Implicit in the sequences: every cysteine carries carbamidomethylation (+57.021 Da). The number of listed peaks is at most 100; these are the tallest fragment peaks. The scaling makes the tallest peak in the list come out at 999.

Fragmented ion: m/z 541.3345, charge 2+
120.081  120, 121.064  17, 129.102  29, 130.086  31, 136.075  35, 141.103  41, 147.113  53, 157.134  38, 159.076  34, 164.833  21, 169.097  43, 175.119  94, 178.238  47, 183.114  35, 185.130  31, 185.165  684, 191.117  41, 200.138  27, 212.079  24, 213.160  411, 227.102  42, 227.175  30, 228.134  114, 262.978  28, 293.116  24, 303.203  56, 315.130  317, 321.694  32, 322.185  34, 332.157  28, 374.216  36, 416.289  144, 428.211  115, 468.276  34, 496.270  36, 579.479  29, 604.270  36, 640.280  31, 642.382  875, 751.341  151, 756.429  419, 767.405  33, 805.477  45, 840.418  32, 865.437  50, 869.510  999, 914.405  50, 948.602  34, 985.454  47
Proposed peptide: LVLNPELGVK
Confidence in the match: 99%
Mods: none
Elemental formula: C50H88N12O14
Theoretical neutral mass: 1080.6543 Da
Mass error: +0.1 ppm
Explained intensity: 68%
Cleavages seen: 6 of 9
Protein: Alpha-1,3/1,6-mannosyltransferase ALG2 (LOC113499527, A0A7E5W5C0)
Protein's organism: Trichoplusia ni
Stretches of unproven order: L1-V2, P5-E6, G8-V9
Peak annotations: y1-H2O = 129.102; y1-NH3 = 130.086; y1 = 147.113; a2 = 185.165; internal LN-CO = 200.138; b2 = 213.160; internal PE = 227.102; internal LN = 228.134; y3 = 303.203; y6^2 = 321.694; y4 = 416.289; y6 = 642.382; y7 = 756.429; y8 = 869.510

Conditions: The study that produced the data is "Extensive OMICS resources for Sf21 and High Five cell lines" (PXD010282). Species listed for the study: Spodoptera frugiperda and Trichoplusia ni. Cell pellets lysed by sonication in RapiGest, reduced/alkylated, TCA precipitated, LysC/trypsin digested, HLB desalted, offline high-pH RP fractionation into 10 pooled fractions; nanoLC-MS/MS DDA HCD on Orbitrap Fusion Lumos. Experimental condition: strain: High Five; material: cells; extract: tryptic peptides, high pH reversed-phase prefractionated; method: MaxQuant Andromeda peak list, HCD FTMS. Proteins were digested with trypsin. Where isotope peaks gave a fragment's charge, it was converted to its singly charged m/z.